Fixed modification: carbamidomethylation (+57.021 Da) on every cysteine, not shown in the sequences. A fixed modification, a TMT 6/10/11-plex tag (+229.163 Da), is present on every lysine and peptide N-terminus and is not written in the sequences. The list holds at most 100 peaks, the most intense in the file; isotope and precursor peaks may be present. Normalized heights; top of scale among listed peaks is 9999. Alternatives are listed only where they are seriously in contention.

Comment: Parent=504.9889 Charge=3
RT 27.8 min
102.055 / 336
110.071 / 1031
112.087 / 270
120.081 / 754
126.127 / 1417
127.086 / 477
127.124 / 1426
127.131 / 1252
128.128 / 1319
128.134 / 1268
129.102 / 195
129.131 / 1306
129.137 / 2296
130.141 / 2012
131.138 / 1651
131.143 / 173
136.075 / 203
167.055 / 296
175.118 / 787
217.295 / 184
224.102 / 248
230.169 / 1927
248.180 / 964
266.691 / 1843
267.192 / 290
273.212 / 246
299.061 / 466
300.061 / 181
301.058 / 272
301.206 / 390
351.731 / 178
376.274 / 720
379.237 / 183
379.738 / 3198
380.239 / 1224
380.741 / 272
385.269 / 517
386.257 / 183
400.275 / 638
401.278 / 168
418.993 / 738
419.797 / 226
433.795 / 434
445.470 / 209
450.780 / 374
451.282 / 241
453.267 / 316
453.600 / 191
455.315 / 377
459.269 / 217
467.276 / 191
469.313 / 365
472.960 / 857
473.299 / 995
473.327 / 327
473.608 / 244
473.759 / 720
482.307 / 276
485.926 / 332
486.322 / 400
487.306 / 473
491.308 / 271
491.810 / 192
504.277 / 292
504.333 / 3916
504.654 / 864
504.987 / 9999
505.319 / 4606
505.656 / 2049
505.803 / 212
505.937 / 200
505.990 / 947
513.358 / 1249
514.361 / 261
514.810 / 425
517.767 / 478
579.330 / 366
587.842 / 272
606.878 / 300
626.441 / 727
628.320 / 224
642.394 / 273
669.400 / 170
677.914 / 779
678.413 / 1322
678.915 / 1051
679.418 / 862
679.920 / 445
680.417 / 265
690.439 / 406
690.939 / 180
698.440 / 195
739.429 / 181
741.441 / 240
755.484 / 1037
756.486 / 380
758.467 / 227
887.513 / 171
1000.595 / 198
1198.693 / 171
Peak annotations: y_1 +R at 175.118 | y_2(2+) +K at 266.691 | y_4 +PE at 758.467 | y_4(2+) at 379.738 | y_5 +E at 887.513 | y_6 +I at 1000.595 | y_8(2+) +VI at 606.878 | b_1 +A at 301.206 | b_2 +V at 400.275 | b_3 +I at 513.358 | b_4 +I at 626.441 | b_5 +E at 755.484 | y_2-H2O at 514.361 | y_4-NH3 at 741.441 | a_1 at 273.212 | precursor(3+) at 504.987 | int. IIEP at 453.267 | immonium E at 102.055 | immonium R-NH3 at 112.087 | tag ion at 230.169 | reporter at 126.127 | reporter at 127.124 | reporter at 127.131 | reporter at 128.128 | reporter at 128.134 | reporter at 129.131 | reporter at 129.137 | reporter at 130.141 | reporter at 131.138 | reporter at 131.143 | y_2(2+) 13C at 267.192 | y_4(2+) 13C at 380.239 | y_4(2+) 13C2 at 380.741 | b_2 13C at 401.278 | precursor(3+) 13C at 505.319 | precursor(3+) 13C2 at 505.656 | precursor(3+) 13C3 at 505.990 | b_5 13C at 756.486
Matches:
1) AVIIEPEKR [0.99]
Mods: only the fixed ones | Calculated monoisotopic mass: 1511.9441 Da | Backbone bonds with an ion: 7 of 8 | Source protein: Fructose-1,6-bisphosphatase 1 (fbp1b, Q7T337) | Position in protein: 103-111 | Organism: Danio rerio | Observed mass: 1511.945 Da

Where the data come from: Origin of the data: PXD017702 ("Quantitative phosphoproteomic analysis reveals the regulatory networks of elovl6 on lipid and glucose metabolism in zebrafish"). Source organism: Danio rerio. The digesting enzyme was trypsin. Precursors were fragmented using HCD; instrument: Q Exactive Plus.